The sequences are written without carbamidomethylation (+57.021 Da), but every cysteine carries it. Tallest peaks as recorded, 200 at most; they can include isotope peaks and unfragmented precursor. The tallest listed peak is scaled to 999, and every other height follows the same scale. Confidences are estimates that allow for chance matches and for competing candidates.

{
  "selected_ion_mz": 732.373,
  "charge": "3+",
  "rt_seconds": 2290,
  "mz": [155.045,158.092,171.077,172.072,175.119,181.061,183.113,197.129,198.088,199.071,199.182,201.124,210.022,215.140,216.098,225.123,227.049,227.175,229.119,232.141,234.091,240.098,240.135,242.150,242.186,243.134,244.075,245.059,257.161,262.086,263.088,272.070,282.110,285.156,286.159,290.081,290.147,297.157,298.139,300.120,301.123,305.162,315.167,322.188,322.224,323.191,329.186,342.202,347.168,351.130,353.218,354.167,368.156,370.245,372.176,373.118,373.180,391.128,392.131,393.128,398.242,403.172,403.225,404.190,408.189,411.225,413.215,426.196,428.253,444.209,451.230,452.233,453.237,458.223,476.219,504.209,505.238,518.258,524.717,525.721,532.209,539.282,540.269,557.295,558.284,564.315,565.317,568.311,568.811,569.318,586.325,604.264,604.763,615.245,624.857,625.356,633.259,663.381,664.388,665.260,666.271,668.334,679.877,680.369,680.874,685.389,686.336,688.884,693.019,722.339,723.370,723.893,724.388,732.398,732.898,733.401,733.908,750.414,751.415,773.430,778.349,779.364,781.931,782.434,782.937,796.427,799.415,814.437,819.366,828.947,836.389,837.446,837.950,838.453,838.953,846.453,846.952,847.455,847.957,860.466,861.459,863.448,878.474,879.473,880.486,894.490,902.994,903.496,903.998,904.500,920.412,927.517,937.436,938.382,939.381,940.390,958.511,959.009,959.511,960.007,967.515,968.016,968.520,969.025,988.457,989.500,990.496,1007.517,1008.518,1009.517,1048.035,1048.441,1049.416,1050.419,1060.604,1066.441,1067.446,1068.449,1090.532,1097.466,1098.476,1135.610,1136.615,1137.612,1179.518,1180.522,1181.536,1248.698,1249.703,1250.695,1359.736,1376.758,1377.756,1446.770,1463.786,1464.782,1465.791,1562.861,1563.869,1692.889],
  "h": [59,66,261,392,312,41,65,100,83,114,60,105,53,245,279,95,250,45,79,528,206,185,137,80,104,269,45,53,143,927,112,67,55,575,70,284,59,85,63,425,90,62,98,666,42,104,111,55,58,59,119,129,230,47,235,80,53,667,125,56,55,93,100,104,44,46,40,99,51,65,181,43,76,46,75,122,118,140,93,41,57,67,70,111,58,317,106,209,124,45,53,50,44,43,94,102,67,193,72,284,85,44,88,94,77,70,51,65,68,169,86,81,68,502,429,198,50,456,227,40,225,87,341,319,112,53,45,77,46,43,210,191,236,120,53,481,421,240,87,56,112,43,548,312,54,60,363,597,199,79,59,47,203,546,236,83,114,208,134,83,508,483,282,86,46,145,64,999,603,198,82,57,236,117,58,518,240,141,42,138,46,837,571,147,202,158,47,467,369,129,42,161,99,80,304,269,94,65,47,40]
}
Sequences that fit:
* TCEIEVSQLKEQSVLEFR (confidence 0.99)
Modified residues: only the fixed ones; Chemical formula: C94H155N25O33S; Matched intensity: 62%; Cleavages seen: 16 of 17; Measured neutral mass: 2194.097 Da
Ion assignments: {"175.119": "y(1)", "322.188": "y(2)", "451.230": "y(3)", "564.315": "y(4)", "663.381": "y(5)", "750.414": "y(6)", "878.474": "y(7)", "1007.517": "y(8)", "1135.610": "y(9)", "568.311": "y(9)^2", "1248.698": "y(10)", "624.857": "y(10)^2", "1376.758": "y(11)", "688.884": "y(11)^2", "1463.786": "y(12)", "1562.861": "y(13)", "781.931": "y(13)^2", "846.453": "y(14)^2", "902.994": "y(15)^2", "967.515": "y(16)^2", "262.086": "b(2)", "391.128": "b(3)", "504.209": "b(4)", "633.259": "b(5)", "158.092": "y(1)-17", "305.162": "y(2)-17", "860.466": "y(7)-18", "989.500": "y(8)-18", "1359.736": "y(11)-17", "679.877": "y(11)-18^2", "680.369": "y(11)-17^2", "1446.770": "y(12)-17", "837.446": "y(14)-18^2", "894.490": "y(15)-17^2", "958.511": "y(16)-18^2", "959.009": "y(16)-17^2", "244.075": "b(2)-18", "373.118": "b(3)-18", "615.245": "b(5)-18", "234.091": "a(2)", "476.219": "a(4)", "198.088": "internal-SQ-18", "201.124": "internal-EV-28", "215.140": "internal-EI-28", "216.098": "internal-SQ", "225.123": "internal-EI-18", "229.119": "internal-EV", "242.150": "internal-QL", "242.186": "internal-LK", "243.134": "internal-EI", "272.070": "internal-CE-18", "290.081": "internal-CE", "297.157": "internal-VSQ-18", "315.167": "internal-VSQ", "342.202": "internal-IEV", "354.167": "internal-EIE-18", "370.245": "internal-QLK", "372.176": "internal-EIE", "428.253": "internal-VSQL", "444.209": "internal-EVSQ", "532.209": "internal-CEIE", "263.088": "b(2)+i", "323.191": "y(2)+i", "373.180": "internal-EIE+i", "392.131": "b(3)+i", "452.233": "y(3)+i", "565.317": "y(4)+i", "568.811": "y(9)^2+i", "569.318": "y(9)^2+2i", "625.356": "y(10)^2+i", "664.388": "y(5)+i", "680.874": "y(11)-17^2+i", "751.415": "y(6)+i", "782.434": "y(13)^2+i", "782.937": "y(13)^2+2i", "837.950": "y(14)-18^2+i", "838.453": "y(14)-18^2+2i", "838.953": "y(14)-18^2+3i", "846.952": "y(14)^2+i", "847.455": "y(14)^2+2i", "847.957": "y(14)^2+3i", "879.473": "y(7)+i", "903.496": "y(15)^2+i", "903.998": "y(15)^2+2i", "904.500": "y(15)^2+3i", "959.511": "y(16)-17^2+i", "960.007": "y(16)-17^2+2i", "968.016": "y(16)^2+i", "968.520": "y(16)^2+2i", "969.025": "y(16)^2+3i", "990.496": "y(8)-18+i", "1008.518": "y(8)+i", "1009.517": "y(8)+2i", "1136.615": "y(9)+i", "1137.612": "y(9)+2i", "1249.703": "y(10)+i", "1377.756": "y(11)+i", "1464.782": "y(12)+i", "1465.791": "y(12)+2i", "1563.869": "y(13)+i"}

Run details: Sample origin: Sus scrofa domesticus. Experimental condition: material: decellularized heart extracellular matrix hydrogel. Enzyme: trypsin. Acquisition details: instrument Q Exactive HF, fragmentation HCD.